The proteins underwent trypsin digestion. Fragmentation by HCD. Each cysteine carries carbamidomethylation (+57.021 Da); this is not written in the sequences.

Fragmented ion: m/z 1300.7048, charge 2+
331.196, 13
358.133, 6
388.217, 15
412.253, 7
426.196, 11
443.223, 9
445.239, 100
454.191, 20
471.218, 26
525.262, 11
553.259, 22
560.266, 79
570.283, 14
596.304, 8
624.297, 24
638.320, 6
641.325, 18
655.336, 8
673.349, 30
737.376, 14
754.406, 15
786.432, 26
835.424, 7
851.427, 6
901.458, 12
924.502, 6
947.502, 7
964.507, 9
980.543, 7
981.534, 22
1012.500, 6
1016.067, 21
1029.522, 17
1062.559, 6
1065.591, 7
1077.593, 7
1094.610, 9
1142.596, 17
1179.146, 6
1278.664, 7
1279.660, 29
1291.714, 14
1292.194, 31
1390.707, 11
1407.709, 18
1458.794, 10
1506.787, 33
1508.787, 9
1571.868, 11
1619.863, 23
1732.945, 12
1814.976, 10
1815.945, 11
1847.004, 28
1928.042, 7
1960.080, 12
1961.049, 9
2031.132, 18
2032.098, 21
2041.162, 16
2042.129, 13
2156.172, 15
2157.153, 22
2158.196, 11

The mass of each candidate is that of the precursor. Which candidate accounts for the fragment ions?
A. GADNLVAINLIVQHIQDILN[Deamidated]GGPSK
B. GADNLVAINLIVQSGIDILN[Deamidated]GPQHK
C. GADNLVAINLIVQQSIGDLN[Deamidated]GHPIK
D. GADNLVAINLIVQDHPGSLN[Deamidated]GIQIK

The peptide is GADNLVAINLIVQHIQDILN[Deamidated]GGPSK (A).

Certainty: very strong, 99%
Assignments:
331.196 → y3
388.217 → y4
445.239 → y5
560.266 → y6
673.349 → y7
786.432 → y8
901.458 → y9
1029.522 → y10
1142.596 → y11
1279.660 → y12
1407.709 → y13
1506.787 → y14
1619.863 → y15
1732.945 → y16
1847.004 → y17
1960.080 → y18
980.543 → y18 2+
2031.132 → y19
1016.067 → y19 2+
1065.591 → y20 2+
1179.146 → y22 2+
358.133 → b4
471.218 → b5
570.283 → b6
641.325 → b7
754.406 → b8
981.534 → b10
1094.610 → b11
1458.794 → b14
1571.868 → b15
1814.976 → b17
1928.042 → b18
2041.162 → b19
2156.172 → b20
655.336 → y7-H2O
1012.500 → y10-NH3
1390.707 → y13-NH3
454.191 → b5-NH3
553.259 → b6-NH3
624.297 → b7-NH3
737.376 → b8-NH3
851.427 → b9-NH3
964.507 → b10-NH3
1077.593 → b11-NH3
443.223 → a5
1291.714 → precursor-H2O 2+
1292.194 → precursor-NH3 2+
412.253 → internal AINL